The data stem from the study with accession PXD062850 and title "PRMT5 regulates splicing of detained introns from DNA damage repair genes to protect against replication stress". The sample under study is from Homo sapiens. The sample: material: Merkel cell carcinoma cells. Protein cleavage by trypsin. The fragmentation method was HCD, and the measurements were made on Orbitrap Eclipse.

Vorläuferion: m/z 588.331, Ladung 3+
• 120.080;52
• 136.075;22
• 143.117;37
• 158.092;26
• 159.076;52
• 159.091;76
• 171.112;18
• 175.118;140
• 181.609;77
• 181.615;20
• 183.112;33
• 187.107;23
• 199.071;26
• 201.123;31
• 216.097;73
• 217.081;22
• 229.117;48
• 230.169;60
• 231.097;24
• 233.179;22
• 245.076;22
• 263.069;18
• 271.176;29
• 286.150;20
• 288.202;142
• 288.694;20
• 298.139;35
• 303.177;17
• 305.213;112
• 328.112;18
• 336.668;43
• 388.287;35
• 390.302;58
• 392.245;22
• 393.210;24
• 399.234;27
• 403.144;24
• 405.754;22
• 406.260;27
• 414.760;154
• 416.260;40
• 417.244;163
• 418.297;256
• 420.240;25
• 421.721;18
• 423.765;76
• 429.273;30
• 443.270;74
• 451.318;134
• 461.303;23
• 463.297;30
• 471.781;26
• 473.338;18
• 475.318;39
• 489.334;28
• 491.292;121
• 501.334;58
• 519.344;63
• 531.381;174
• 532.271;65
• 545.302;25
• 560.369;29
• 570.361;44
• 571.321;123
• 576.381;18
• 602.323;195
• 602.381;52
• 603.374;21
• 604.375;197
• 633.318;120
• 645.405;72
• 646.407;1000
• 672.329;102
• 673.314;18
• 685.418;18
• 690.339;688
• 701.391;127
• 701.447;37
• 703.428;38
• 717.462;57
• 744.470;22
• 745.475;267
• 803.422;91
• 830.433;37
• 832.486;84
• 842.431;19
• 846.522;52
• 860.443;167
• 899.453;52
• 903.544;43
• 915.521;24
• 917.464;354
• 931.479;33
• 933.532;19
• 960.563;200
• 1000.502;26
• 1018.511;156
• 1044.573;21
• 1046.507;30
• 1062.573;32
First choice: (tmtpro)-LLDVTGGLGTDELR
Confidence: near certain, 99%
PTMs: a TMTpro tag on the N-terminus | Calculated mass: 1761.9797 Da | Cleavages seen: 13 of 13 | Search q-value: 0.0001 | Measured neutral mass: 1761.971 Da
Annotated peaks: int(GL-CO) = 143.117, y1-NH3 = 158.092, int(TG) = 159.076, int(GL) = 171.112, y1 = 175.118, int(VT-H2O) = 183.112, int(TD-H2O) = 199.071, int(VT) = 201.123, int(TGG) = 216.097, int(TD) = 217.081, int(LD) = 229.117, int(DE) = 245.076, y2-NH3 = 271.176, y2 = 288.202, whole tag = 305.213, y6-H2O++ = 336.668, a1 = 390.302, y7-H2O++ = 393.210, y3-H2O = 399.234, int(GTDE) = 403.144, y3 = 417.244, b1 = 418.297, y8-H2O++ = 421.721, b2 = 531.381, y4 = 532.271, y5 = 633.318, b3 = 646.407, y6-H2O = 672.329, y6-NH3 = 673.314, y6 = 690.339, b4 = 745.475, y7 = 803.422, y8-H2O = 842.431, b5 = 846.522, y8 = 860.443, y9-H2O = 899.453, b6 = 903.544, y9 = 917.464, b7 = 960.563, y10-H2O = 1000.502, y10 = 1018.511